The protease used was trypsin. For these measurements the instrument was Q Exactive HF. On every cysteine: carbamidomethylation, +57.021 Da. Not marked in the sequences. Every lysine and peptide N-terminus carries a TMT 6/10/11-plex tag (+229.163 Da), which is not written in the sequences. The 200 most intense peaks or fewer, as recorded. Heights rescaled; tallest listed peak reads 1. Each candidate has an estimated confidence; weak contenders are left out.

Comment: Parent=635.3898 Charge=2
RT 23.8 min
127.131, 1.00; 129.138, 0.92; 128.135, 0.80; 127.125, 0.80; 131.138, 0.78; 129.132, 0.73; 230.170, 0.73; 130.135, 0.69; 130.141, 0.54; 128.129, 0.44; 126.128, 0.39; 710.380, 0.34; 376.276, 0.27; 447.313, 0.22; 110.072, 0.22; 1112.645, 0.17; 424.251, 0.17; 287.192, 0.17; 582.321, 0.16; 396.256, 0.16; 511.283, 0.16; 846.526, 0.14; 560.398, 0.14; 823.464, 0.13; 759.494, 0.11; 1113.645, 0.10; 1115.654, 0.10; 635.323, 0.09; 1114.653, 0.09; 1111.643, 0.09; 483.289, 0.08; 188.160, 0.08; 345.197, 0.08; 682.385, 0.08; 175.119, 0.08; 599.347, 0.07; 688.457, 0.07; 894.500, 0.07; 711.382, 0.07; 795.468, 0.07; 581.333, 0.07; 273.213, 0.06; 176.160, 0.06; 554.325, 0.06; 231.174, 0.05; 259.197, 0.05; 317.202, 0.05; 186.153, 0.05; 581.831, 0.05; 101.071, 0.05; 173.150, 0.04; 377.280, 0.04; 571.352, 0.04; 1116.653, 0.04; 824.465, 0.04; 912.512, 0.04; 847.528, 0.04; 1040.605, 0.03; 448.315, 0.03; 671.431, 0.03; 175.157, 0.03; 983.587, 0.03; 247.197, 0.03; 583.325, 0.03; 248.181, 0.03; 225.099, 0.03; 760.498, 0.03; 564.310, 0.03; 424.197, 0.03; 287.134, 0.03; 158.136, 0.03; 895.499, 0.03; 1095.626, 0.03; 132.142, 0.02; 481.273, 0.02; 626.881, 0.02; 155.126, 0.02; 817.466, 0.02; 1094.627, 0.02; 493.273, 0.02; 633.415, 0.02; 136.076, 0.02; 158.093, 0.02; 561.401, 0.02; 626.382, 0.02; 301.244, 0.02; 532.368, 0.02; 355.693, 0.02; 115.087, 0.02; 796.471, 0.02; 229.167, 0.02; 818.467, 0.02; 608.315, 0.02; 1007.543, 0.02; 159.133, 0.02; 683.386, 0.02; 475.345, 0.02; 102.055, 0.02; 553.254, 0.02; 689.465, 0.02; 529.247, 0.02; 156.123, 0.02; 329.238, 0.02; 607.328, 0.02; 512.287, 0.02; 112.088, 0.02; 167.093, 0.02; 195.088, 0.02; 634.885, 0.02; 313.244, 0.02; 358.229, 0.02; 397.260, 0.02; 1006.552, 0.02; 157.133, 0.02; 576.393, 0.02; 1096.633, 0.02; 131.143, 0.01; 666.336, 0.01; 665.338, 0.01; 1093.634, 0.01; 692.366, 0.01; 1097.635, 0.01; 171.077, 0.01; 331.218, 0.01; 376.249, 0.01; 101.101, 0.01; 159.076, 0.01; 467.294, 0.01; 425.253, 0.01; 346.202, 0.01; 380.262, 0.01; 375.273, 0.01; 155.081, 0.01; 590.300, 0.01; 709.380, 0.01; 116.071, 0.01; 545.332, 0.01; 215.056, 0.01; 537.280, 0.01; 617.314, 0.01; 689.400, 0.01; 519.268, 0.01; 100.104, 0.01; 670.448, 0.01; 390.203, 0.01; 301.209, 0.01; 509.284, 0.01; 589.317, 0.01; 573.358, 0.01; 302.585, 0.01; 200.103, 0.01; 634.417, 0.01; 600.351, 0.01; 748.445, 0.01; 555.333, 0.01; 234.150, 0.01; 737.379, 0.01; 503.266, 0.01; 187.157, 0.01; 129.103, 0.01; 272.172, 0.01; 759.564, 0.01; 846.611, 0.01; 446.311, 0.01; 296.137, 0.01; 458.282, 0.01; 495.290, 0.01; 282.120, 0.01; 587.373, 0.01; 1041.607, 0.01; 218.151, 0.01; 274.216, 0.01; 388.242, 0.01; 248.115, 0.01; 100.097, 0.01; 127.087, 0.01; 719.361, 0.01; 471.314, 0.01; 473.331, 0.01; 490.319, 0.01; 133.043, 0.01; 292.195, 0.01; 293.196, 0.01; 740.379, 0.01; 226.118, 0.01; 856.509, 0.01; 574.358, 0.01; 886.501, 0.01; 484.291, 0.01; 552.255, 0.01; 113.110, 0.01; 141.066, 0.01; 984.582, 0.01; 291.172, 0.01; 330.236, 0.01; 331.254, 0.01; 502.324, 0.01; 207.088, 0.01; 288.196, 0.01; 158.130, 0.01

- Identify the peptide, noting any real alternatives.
  GHSAQIAK
Chance of being right: 0.99

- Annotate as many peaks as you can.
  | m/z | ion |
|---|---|
| 101.071 | imm Q |
| 110.072 | imm H |
| 126.128 | reporter |
| 127.125 | reporter |
| 127.131 | reporter |
| 128.129 | reporter |
| 128.135 | reporter |
| 129.132 | reporter |
| 129.138 | reporter |
| 130.135 | reporter |
| 130.141 | reporter |
| 131.138 | reporter |
| 131.143 | reporter |
| 132.142 | reporter isotope |
| 141.066 | internal-SA-H2O |
| 159.076 | internal-SA |
| 200.103 | internal-AQ |
| 207.088 | internal-HS-H2O |
| 225.099 | internal-HS |
| 230.170 | cleaved tag |
| 231.174 | cleaved tag isotope |
| 259.197 | a(1) |
| 287.134 | internal-SAQ |
| 287.192 | b(1) |
| 288.196 | b(1) isotope |
| 296.137 | internal-HSA |
| 355.693 | b(5)++ |
| 376.276 | y(1) |
| 377.280 | y(1) isotope |
| 396.256 | a(2) |
| 397.260 | a(2) isotope |
| 424.197 | internal-HSAQ |
| 424.251 | b(2) |
| 425.253 | b(2) isotope |
| 447.313 | y(2) |
| 448.315 | y(2) isotope |
| 483.289 | a(3) |
| 484.291 | a(3) isotope |
| 493.273 | b(3)-H2O |
| 511.283 | b(3) |
| 512.287 | b(3) isotope |
| 554.325 | a(4) |
| 555.333 | a(4) isotope |
| 560.398 | y(3) |
| 561.401 | y(3) isotope |
| 564.310 | b(4)-H2O |
| 582.321 | b(4) |
| 583.325 | b(4) isotope |
| 626.382 | precursor-H2O++ |
| 626.881 | precursor-NH3++ |
| 670.448 | y(4)-H2O |
| 671.431 | y(4)-NH3 |
| 682.385 | a(5) |
| 683.386 | a(5) isotope |
| 688.457 | y(4) |
| 689.465 | y(4) isotope |
| 692.366 | b(5)-H2O |
| 710.380 | b(5) |
| 711.382 | b(5) isotope |
| 759.494 | y(5) |
| 760.498 | y(5) isotope |
| 795.468 | a(6) |
| 796.471 | a(6) isotope |
| 823.464 | b(6) |
| 824.465 | b(6) isotope |
| 846.526 | y(6) |
| 847.528 | y(6) isotope |
| 894.500 | b(7) |
| 895.499 | b(7) isotope |
| 983.587 | y(7) |
| 984.582 | y(7) isotope |

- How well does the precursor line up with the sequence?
  Expected m/z 635.3876; deviation +3.4 ppm.

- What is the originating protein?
  Kinesin-1 heavy chain (Kif5b, Q61768), residues 915 to 922; number of other genes with the same peptide: 1.

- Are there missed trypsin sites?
  None were missed.

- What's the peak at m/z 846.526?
  The peak at m/z 846.526 belongs to y(6), i.e. the last 6 residues (SAQIAK), charge 1+.